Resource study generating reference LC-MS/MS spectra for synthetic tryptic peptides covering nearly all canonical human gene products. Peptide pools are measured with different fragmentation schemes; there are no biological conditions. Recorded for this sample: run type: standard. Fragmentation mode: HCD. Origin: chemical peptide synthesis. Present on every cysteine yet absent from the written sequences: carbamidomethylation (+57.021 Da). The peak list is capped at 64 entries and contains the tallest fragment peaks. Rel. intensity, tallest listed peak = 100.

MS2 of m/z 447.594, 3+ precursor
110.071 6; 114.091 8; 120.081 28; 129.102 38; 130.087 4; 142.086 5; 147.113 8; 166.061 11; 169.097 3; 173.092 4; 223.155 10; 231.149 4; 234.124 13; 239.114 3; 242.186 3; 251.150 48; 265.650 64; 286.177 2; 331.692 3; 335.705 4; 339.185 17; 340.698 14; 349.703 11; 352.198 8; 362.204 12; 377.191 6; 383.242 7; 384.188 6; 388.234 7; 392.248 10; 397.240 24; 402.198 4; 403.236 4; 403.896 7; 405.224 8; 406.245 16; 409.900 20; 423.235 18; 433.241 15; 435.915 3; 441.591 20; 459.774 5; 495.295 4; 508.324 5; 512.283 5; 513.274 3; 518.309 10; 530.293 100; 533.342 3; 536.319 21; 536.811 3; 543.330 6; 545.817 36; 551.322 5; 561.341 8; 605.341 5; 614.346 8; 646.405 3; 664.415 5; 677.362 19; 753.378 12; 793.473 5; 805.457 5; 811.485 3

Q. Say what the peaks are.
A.
ion	m/z
y1	147.113
y3	362.204
y4	433.241
y5	530.293
y5^2	265.650
y6	677.362
y6^2	339.185
y7	805.457
y7^2	403.236
y8^2	459.774
y9^2	495.295
y10^2	545.817
y11^2	614.346
y11^3	409.900
b2	251.150
b3	352.198
b4	423.235
b5	536.319
b6	664.415
b7	811.485
b7^2	406.245
y1-H2O	129.102
y1-NH3	130.087
y3-NH3^2	173.092
y5-H2O	512.283
y10-H2O^2	536.811
y11-H2O^2	605.341
b4-H2O	405.224
b5-H2O	518.309
b6-H2O	646.405
b7-H2O	793.473
b7-H2O^2	397.240
a2	223.155
a5	508.324
precursor-H2O^3	441.591
int PA	169.097
int HT	239.114
int IK	242.186
int TAI	286.177
int PASQ	384.188
imm H	110.071
imm F	120.081

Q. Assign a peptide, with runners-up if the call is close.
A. LHTAIKFPASQK, secure, 99%